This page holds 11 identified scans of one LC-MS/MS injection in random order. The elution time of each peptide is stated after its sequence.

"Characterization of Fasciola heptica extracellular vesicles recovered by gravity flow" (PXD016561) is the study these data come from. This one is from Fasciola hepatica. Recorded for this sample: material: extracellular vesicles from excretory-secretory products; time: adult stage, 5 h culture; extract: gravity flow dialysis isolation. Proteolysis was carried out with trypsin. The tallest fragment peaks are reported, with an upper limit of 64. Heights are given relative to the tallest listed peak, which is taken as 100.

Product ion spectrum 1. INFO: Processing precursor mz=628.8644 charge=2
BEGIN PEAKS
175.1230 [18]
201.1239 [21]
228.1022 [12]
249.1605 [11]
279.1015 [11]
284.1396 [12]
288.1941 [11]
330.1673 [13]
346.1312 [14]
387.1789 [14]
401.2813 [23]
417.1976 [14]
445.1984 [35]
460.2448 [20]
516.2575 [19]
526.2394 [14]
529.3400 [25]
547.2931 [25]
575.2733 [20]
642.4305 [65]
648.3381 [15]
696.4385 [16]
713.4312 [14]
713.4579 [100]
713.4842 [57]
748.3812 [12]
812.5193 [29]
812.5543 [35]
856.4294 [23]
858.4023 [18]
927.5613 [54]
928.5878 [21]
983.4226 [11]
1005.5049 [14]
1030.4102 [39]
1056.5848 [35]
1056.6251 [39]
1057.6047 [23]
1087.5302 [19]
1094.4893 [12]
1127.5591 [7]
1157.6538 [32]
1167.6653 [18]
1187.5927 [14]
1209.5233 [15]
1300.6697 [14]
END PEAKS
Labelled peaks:
- 201.12: b2
- 330.17: b3
- 401.28: y3
- 417.20: a4
- 445.20: b4
- 526.24: b5-H2O
- 529.34: y4
- 642.43: y5
- 696.44: y6-NH3
- 713.46: y6
- 812.52: y7
- 856.43: b8
- 927.56: y8
- 1056.58: y9
- 1157.65: y10
Candidate peptides:
#1 VTEDVALQIIR	high, 99%
tR = 90.2 min

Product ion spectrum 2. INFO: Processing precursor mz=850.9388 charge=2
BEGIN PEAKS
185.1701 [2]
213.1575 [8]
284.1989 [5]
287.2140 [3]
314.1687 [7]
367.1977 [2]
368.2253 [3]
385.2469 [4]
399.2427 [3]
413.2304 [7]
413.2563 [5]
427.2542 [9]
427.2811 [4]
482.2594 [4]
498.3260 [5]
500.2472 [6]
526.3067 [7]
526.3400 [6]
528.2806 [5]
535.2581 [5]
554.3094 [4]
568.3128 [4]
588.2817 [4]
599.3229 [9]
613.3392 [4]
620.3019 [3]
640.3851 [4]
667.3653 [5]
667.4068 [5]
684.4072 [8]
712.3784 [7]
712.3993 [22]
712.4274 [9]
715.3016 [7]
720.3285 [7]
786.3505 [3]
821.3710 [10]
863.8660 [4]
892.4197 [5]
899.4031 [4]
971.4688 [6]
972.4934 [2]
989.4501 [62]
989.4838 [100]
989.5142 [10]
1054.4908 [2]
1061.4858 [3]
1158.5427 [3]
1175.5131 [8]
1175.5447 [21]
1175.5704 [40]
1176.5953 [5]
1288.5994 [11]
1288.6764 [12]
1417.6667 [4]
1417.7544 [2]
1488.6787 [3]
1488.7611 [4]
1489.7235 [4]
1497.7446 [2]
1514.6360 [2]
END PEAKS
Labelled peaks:
- 213.16: b2
- 284.20: b3
- 314.17: LAE internal
- 427.25: LAEL internal
- 500.25: AELW internal
- 535.26: y5
- 588.28: y11^2+
- 684.41: a6
- 712.40: b6
- 720.33: y7
- 821.37: y8
- 892.42: y9
- 971.47: y10-H2O
- 989.48: y10
- 1158.54: y11-NH3
- 1175.54: y11
- 1417.67: y13
- 1497.74: b14
Candidate peptides:
#1 VLAELWPATGQMEAGK	high, 99%
tR = 104.4 min

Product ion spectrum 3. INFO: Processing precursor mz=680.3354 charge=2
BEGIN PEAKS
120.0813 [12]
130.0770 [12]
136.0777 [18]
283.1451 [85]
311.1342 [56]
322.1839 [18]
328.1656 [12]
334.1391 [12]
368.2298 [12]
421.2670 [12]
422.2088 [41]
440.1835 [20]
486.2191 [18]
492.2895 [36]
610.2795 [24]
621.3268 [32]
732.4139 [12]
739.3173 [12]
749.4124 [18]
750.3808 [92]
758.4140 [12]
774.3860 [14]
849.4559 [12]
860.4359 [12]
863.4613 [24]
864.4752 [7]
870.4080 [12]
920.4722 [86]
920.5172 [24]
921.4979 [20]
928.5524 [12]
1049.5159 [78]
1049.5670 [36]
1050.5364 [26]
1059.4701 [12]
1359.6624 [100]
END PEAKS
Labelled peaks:
- 120.08: immonium F
- 136.08: immonium Y
- 283.15: a2
- 311.13: b2
- 322.18: y2
- 334.14: FEG internal
- 440.18: b3
- 492.29: y4
- 610.28: b5
- 621.33: y5
- 739.32: b6
- 750.38: y6
- 863.46: y7
- 920.47: y8
- 1049.52: y9
Candidate peptides:
#1 YFEGLEEAVFR	high, 99%
tR = 114.5 min

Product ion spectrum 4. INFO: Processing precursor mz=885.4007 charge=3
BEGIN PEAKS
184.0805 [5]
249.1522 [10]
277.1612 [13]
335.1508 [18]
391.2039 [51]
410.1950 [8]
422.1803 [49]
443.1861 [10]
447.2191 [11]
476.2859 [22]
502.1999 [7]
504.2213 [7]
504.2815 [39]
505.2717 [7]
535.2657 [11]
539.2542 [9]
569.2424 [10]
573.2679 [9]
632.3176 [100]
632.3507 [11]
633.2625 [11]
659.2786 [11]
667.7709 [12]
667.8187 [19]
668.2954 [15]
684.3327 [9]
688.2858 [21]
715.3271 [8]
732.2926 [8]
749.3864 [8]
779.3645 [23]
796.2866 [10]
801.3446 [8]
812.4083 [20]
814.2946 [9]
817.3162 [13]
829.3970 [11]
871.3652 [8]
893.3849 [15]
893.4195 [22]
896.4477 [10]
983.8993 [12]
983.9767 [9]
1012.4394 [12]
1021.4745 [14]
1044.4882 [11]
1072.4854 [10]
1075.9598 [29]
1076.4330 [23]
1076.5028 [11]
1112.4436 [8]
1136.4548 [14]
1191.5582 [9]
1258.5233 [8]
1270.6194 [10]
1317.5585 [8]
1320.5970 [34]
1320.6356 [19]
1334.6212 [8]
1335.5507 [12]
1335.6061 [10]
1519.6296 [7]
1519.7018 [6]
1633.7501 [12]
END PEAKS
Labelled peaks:
- 335.15: y2
- 391.20: b3
- 422.18: y3
- 476.29: a4
- 504.28: b4
- 535.27: y4
- 573.27: PSPQY internal
- 632.32: y5
- 659.28: y11-NH3^2+
- 779.36: y6
- 829.40: y7-CH4SO
- 871.37: y14^2+
- 893.38: y7
- 896.45: b8-NH3
- 983.90: y16^2+
- 1021.47: y8
- 1072.49: y9-CH4SO
- 1075.96: y18^2+
- 1191.56: b10
- 1317.56: y11-NH3
- 1320.60: b11
- 1633.75: b14
Candidate peptides:
#1 LYNLPSPQYDEPTDQNM(ox)PISC(cam)R	high, 99%
tR = 82.3 min

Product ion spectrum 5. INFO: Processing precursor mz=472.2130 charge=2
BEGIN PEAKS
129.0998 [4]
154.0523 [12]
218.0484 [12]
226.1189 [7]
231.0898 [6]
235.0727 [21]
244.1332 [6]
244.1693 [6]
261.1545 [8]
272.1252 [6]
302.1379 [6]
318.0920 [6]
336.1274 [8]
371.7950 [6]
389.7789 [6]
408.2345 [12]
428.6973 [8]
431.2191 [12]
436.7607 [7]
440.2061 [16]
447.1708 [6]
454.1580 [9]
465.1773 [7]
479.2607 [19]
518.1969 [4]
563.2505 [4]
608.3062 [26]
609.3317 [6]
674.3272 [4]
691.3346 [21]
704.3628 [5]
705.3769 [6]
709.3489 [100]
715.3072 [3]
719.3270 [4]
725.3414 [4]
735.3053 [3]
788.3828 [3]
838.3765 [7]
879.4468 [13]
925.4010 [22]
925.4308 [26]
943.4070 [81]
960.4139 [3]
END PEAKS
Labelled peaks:
- 235.07: b2
- 244.13: y2-NH3
- 261.15: y2
- 272.13: b3-CH4SO
- 336.13: b3
- 428.70: y7^2+
- 479.26: y4
- 518.20: b5-H2O
- 608.31: y5
- 691.33: y6-H2O
- 709.35: y6
- 838.38: y7-H2O
Candidate peptides:
#1 SM(ox)TEAFNK	high, 99%
tR = 28.1 min

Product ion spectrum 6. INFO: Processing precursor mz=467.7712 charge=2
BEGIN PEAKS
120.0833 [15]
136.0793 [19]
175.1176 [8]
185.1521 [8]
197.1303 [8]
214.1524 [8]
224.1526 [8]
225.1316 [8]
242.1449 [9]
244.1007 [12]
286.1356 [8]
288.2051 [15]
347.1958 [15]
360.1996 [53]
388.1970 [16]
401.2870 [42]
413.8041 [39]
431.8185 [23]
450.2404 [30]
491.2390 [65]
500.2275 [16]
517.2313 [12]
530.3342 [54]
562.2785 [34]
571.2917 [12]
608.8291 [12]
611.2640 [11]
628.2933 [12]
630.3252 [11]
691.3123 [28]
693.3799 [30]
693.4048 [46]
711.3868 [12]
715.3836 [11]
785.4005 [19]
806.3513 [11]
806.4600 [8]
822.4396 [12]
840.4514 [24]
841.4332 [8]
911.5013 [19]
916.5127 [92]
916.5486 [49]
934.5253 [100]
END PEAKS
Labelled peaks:
- 175.12: y1
- 214.15: a2
- 288.21: y2
- 347.20: y5^2+
- 401.29: y3
- 517.23: b4-NH3
- 530.33: y4
- 630.33: b5-NH3
- 693.40: y5
Candidate peptides:
#1 QLYEILR	high, 98%
tR = 72.9 min

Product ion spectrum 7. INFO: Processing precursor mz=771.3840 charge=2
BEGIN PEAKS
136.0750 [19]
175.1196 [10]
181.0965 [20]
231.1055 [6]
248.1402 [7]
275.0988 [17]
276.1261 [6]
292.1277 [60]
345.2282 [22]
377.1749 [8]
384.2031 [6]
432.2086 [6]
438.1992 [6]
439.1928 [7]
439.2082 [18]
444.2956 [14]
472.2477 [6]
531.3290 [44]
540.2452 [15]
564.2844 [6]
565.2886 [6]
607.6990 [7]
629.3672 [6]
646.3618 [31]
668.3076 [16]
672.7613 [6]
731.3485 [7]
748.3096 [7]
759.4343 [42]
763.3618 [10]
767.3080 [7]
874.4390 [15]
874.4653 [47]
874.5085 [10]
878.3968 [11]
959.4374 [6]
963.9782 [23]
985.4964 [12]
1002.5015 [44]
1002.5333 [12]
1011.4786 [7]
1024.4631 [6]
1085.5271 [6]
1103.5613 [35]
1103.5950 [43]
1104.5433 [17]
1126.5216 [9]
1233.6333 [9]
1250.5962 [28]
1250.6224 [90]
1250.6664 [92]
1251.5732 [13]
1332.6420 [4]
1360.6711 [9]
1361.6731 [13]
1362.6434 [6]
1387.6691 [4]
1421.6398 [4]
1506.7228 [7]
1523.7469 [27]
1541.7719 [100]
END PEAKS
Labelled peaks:
- 136.08: immonium Y
- 175.12: y1
- 275.10: b2-NH3
- 292.13: b2
- 345.23: y3
- 439.19: b3
- 444.30: y4
- 531.33: y5
- 540.25: b4
- 646.36: y6
- 668.31: b5
- 759.43: y7
- 874.47: y8
- 878.40: b7-H2O
- 985.50: y9-NH3
- 1002.53: y9
- 1103.56: y10
- 1233.63: y11-NH3
- 1250.62: y11
- 1251.57: b11-NH3
- 1360.67: y12-H2O
- 1361.67: y12-NH3
- 1541.77: precursor
Candidate peptides:
#1 YQFTQDLDSVAVR	high, 99%
tR = 88.2 min

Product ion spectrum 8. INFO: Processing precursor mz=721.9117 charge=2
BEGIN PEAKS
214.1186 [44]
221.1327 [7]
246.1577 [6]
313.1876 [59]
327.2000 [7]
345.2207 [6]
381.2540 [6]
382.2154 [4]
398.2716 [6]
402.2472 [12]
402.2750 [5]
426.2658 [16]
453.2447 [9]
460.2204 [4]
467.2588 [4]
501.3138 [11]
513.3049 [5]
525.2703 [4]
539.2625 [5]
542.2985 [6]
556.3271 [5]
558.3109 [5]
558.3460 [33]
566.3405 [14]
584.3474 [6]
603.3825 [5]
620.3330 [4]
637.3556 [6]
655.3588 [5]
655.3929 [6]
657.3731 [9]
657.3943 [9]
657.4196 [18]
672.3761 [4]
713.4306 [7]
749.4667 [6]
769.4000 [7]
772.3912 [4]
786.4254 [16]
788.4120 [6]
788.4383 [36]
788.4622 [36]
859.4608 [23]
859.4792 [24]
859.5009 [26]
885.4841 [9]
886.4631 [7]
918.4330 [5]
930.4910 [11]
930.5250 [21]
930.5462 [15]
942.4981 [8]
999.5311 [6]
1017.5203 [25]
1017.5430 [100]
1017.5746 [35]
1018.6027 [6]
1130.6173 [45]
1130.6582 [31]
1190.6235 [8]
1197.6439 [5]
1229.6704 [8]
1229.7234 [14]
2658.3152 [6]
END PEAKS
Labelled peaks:
- 214.12: b2
- 246.16: y2
- 313.19: b3
- 327.20: NVI internal
- 345.22: y3
- 402.25: y4
- 426.27: b4
- 501.31: y5
- 513.30: b5
- 558.35: y6
- 566.34: b6-H2O
- 584.35: b6
- 637.36: b7-H2O
- 657.39: y7
- 672.38: y14^2+
- 769.40: b8-NH3
- 786.43: b8
- 788.44: y8
- 859.48: y9
- 885.48: b9
- 930.53: y10
- 942.50: b10
- 999.53: y11-H2O
- 1017.54: y11
- 1130.62: y12
- 1197.64: b13
- 1229.72: y13
Candidate peptides:
#1 VNVISAAMVGVGVAR	high, 99%
tR = 111.4 min

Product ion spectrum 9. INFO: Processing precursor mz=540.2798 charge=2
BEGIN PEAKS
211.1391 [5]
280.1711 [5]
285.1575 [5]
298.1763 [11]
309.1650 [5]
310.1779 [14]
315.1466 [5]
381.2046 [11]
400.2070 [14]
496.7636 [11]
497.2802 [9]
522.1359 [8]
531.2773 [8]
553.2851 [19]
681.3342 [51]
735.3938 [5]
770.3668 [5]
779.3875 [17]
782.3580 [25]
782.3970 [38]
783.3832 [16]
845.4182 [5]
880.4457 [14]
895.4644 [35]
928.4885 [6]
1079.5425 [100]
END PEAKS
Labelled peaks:
- 280.17: b3-H2O
- 298.18: b3
- 310.18: y2
- 315.15: AGW internal
- 496.76: y9^2+
- 531.28: precursor-H2O^2+
- 553.29: y4
- 681.33: y6
- 782.40: y7
- 895.46: y8
Candidate peptides:
#1 SPLTGAGWYK	high, 99%
tR = 66.6 min

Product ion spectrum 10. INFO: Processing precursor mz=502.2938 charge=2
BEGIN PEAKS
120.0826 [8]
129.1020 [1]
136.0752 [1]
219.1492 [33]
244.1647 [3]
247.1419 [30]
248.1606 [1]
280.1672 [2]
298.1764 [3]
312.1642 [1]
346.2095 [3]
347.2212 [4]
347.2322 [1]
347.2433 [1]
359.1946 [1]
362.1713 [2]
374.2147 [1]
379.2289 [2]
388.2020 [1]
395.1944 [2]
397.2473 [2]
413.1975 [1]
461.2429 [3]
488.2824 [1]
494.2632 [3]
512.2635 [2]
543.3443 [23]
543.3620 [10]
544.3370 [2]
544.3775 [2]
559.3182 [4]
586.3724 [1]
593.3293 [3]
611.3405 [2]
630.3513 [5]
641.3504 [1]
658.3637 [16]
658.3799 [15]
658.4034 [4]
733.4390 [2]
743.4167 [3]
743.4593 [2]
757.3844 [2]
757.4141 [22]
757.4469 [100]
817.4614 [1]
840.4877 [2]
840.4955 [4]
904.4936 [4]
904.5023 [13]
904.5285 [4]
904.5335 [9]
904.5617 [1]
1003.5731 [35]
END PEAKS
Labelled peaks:
- 120.08: immonium F
- 129.10: y1-H2O
- 219.15: a2
- 247.14: b2
- 280.17: PVT-H2O internal
- 298.18: PVT internal
- 346.21: b3
- 347.23: y3
- 362.17: FVD internal
- 379.23: y7^2+
- 397.25: PVTV internal
- 461.24: b4
- 543.34: y5
- 641.35: y6-NH3
- 658.38: y6
- 757.45: y7
- 904.50: y8
Candidate peptides:
#1 VFVDPVTVK	high, 98%
tR = 65.8 min

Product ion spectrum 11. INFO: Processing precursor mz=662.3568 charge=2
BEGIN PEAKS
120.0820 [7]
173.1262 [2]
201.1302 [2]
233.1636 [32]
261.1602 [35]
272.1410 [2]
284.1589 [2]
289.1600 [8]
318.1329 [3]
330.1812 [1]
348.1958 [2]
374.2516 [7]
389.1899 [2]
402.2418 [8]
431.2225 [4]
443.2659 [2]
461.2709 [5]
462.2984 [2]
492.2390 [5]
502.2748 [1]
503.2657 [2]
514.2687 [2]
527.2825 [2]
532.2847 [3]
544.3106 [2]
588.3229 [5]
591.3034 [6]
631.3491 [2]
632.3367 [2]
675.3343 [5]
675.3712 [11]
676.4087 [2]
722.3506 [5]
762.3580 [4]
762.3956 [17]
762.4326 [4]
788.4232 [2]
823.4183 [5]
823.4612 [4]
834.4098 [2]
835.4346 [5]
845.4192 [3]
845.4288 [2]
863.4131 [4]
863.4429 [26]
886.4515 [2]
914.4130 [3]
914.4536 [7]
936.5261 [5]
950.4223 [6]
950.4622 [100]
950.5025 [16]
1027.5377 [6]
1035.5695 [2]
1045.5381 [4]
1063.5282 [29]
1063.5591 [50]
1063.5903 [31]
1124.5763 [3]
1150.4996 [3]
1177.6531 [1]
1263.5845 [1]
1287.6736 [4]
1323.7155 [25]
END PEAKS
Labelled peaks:
- 120.08: immonium F
- 233.16: a2
- 261.16: b2
- 289.16: y3
- 402.24: y4
- 443.27: b4-H2O
- 461.27: b4
- 532.28: y10^2+
- 544.31: b5-H2O
- 588.32: y5
- 631.35: b6-H2O
- 762.40: y7
- 845.43: y8-H2O
- 863.44: y8
- 950.46: y9
- 1035.57: b9
- 1045.54: y10-H2O
- 1063.56: y10
- 1323.72: precursor
Candidate peptides:
#1 FIISTSSWLGGR	high, 99%
tR = 113.5 min